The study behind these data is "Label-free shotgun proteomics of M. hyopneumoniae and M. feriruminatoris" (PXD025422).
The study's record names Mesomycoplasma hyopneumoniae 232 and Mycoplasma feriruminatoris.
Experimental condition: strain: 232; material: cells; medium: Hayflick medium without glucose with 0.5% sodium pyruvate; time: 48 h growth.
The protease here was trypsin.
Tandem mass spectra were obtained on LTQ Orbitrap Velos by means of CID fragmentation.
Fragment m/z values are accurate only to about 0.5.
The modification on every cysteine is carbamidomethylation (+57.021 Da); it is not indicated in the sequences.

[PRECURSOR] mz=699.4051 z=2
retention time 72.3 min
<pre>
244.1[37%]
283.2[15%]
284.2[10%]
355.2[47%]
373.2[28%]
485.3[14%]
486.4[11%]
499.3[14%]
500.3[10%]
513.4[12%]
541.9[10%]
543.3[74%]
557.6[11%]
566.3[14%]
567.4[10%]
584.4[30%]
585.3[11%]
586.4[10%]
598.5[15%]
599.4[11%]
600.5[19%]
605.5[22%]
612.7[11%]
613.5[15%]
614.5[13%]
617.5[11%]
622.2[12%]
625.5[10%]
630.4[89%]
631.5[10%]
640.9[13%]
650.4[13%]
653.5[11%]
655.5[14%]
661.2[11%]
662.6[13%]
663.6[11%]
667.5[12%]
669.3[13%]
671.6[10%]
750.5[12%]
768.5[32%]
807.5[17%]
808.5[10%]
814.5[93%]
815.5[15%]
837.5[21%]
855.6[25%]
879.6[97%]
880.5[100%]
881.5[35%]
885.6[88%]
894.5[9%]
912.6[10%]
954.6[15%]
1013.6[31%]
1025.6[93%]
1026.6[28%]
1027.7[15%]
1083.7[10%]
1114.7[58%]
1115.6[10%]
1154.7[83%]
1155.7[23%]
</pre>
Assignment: VAITQAIASGIEPK
P(correct): 99%
Other contenders: none in contention
Mods: none
Calculated mass: 1396.7926 Da
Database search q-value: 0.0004
Protein's organism: Mesomycoplasma hyopneumoniae
Residues the ladder does not order: V1-I3, I7-A8, P13-K14
Peaks accounted for: 814.5 y8; 1025.6 b11; 630.4 y6; 885.6 y9; 1154.7 b12; 543.3 y5; 1114.7 y11; 355.2 y3-18; 244.1 y2; 768.5 b8; 1013.6 y10; 584.4 b6; 1026.6 b11 13C; 373.2 y3; 855.6 b9; 1155.7 b12 13C; 837.5 b9-18; 815.5 y8 13C; 485.3 a5; 566.3 b6-18; 750.5 b8-18; 513.4 b5; 486.4 y4; 585.3 b6 13C; 912.6 b10; 1115.6 y11 13C; 631.5 y6 13C; 894.5 b10-18